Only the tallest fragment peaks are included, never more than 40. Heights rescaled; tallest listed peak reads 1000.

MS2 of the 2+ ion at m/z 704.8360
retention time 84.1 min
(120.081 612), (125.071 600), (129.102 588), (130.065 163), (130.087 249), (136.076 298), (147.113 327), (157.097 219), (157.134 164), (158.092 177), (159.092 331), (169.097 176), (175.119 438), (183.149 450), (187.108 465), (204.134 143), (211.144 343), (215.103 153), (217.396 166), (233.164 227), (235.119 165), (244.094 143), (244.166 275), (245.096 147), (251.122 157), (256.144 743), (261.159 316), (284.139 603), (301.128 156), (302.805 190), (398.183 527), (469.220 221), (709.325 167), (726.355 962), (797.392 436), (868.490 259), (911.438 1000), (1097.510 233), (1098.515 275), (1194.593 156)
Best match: DVPWNAPYYQR
Confidence in the match: 99%
Mods: none; Chemical formula: C66H89N17O18; Share of listed intensity explained: 42%; Bond coverage: 6 of 10; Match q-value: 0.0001; Observed mass: 1407.657 Da
Matched peaks: {"y1": 175.119, "y5": 726.355, "y6": 797.392, "y7": 911.438, "y8": 1097.510, "b2": 215.103, "y1-NH3": 158.092, "y5-NH3": 709.325, "a2": 187.108, "int PWN": 398.183, "int PWNA": 469.220, "immonium Y": 136.076, "immonium W": 159.092, "y8 M+1": 1098.515}

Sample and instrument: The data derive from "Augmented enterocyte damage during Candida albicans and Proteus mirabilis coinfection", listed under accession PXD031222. Species in the dataset: Candida albicans and Proteus mirabilis HI4320. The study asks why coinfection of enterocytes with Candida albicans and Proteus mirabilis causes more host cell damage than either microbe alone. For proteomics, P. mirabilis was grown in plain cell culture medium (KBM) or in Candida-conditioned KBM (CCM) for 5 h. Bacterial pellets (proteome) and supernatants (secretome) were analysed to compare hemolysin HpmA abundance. The sample: strain: HI4320; medium: KBM cell culture medium; treatment: none (unconditioned medium); time: 5 h. Proteolysis was carried out with trypsin. Instrument used: Q Exactive HF.